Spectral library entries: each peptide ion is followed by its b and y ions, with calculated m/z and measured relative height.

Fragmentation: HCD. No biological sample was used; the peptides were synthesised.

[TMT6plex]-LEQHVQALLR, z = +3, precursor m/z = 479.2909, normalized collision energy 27
175.119 ... 80 = y1
288.203 ... 20 = y2
300.695 ... 10 = y5 2+
343.254 ... 20 = b1
350.229 ... 50 = y6 2+
369.211 ... 849 = b4 2+
401.287 ... 50 = y3
418.745 ... 340 = b5 2+
472.324 ... 280 = y4
482.774 ... 220 = b6 2+
518.293 ... 110 = b7 2+
574.835 ... 60 = b8 2+
600.383 ... 999 = y5
631.377 ... 20 = b9 2+
699.451 ... 330 = y6
737.414 ... 210 = b4
836.483 ... 40 = b5

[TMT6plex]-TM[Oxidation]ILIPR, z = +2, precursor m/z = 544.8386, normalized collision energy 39
175.119 ... 833 = y1
272.172 ... 999 = y2
331.218 ... 500 = b1
385.256 ... 250 = y3
478.253 ... 250 = b2
498.340 ... 333 = y4
591.337 ... 666 = b3
611.424 ... 250 = y5
704.421 ... 583 = b4
817.505 ... 250 = b5

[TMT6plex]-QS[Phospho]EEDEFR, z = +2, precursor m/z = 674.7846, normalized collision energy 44
175.119 ... 789 = y1
322.187 ... 999 = y2
358.229 ... 360 = b1
451.230 ... 579 = y3
566.257 ... 130 = y4
695.299 ... 90 = y5
824.342 ... 40 = y6
898.339 ... 20 = b5

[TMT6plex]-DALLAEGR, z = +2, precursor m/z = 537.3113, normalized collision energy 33
175.119 ... 300 = y1
232.140 ... 999 = y2
345.197 ... 290 = b1
361.183 ... 40 = y3
416.234 ... 160 = b2
432.220 ... 90 = y4
529.318 ... 430 = b3
545.304 ... 120 = y5
642.402 ... 470 = b4
658.388 ... 90 = y6
713.440 ... 420 = b5
729.425 ... 360 = y7
842.482 ... 559 = b6
899.504 ... 120 = b7

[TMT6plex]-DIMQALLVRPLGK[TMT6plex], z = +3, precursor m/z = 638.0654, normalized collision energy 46
322.221 ... 40 = y4 2+
345.197 ... 999 = b1
376.276 ... 170 = y1
400.271 ... 20 = y5 2+
433.297 ... 470 = y2
449.805 ... 20 = y6 2+
458.281 ... 529 = b2
506.347 ... 20 = y7 2+
546.381 ... 200 = y3
562.889 ... 20 = y8 2+
589.322 ... 529 = b3
598.408 ... 30 = y9 2+
635.381 ... 40 = b9 2+
643.434 ... 759 = y4
662.437 ... 40 = y10 2+
717.380 ... 639 = b4
727.958 ... 70 = y11 2+
784.500 ... 90 = y12 2+
788.417 ... 769 = b5
799.535 ... 30 = y5
898.604 ... 30 = y6
901.501 ... 350 = b6
1011.688 ... 40 = y7
1014.586 ... 100 = b7
1113.654 ... 30 = b8
1124.772 ... 40 = y8
1195.809 ... 40 = y9
1323.867 ... 30 = y10
1454.908 ... 30 = y11

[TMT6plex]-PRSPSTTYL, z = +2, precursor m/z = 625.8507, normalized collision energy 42
132.102 ... 500 = y1
295.165 ... 959 = y2
377.724 ... 381 = b5 2+
428.248 ... 880 = b6 2+
478.772 ... 999 = b7 2+
483.324 ... 342 = b2
560.303 ... 315 = b8 2+
570.356 ... 210 = b3
754.441 ... 263 = b5
855.489 ... 473 = b6
956.536 ... 657 = b7

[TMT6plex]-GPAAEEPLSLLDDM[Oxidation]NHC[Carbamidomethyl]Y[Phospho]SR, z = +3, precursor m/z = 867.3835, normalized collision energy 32
175.119 ... 80 = y1
401.639 ... 90 = y5 2+
455.282 ... 70 = b3
458.660 ... 100 = y6 2+
505.181 ... 80 = y3
526.319 ... 90 = b4
532.178 ... 100 = y7 2+
589.691 ... 130 = y8 2+
647.205 ... 70 = y9 2+
655.361 ... 240 = b5
665.211 ... 140 = y4
703.747 ... 80 = y10 2+
760.289 ... 60 = y11 2+
784.404 ... 999 = b6
802.270 ... 60 = y5
803.805 ... 70 = y12 2+
916.313 ... 60 = y6
994.541 ... 200 = b8
1081.573 ... 110 = b9
1194.657 ... 70 = b10
1293.402 ... 140 = y9
1422.768 ... 60 = b12

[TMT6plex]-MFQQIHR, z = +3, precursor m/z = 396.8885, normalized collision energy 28
156.593 ... 150 = y2 2+
175.119 ... 899 = y1
213.135 ... 70 = y3 2+
312.178 ... 759 = y2
361.211 ... 999 = b1
425.262 ... 609 = y3
508.279 ... 889 = b2
553.320 ... 360 = y4
636.338 ... 539 = b3
681.379 ... 70 = y5
764.396 ... 160 = b4

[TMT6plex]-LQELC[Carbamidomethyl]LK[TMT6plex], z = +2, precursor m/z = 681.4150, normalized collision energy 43
343.254 ... 999 = b1
376.276 ... 839 = y1
471.313 ... 659 = b2
489.360 ... 390 = y2
600.355 ... 979 = b3
649.390 ... 460 = y3
713.440 ... 370 = b4
762.474 ... 260 = y4
873.470 ... 260 = b5
891.517 ... 110 = y5
986.554 ... 20 = b6
1019.576 ... 20 = y6

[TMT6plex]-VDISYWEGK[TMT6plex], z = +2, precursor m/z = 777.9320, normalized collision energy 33
329.239 ... 360 = b1
376.276 ... 150 = y1
433.297 ... 609 = y2
444.266 ... 999 = b2
557.350 ... 290 = b3
562.340 ... 270 = y3
644.382 ... 280 = b4
748.419 ... 360 = y4
807.445 ... 250 = b5
911.482 ... 210 = y5
993.524 ... 130 = b6
998.514 ... 320 = y6
1111.599 ... 330 = y7
1122.567 ... 250 = b7
1179.588 ... 50 = b8
1226.625 ... 280 = y8

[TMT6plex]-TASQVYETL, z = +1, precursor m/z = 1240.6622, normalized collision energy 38
132.102 ... 10 = y1
233.150 ... 30 = y2
331.218 ... 490 = b1
402.255 ... 420 = b2
489.287 ... 569 = b3
617.346 ... 999 = b4
716.414 ... 310 = b5
879.477 ... 90 = b6
1008.520 ... 40 = b7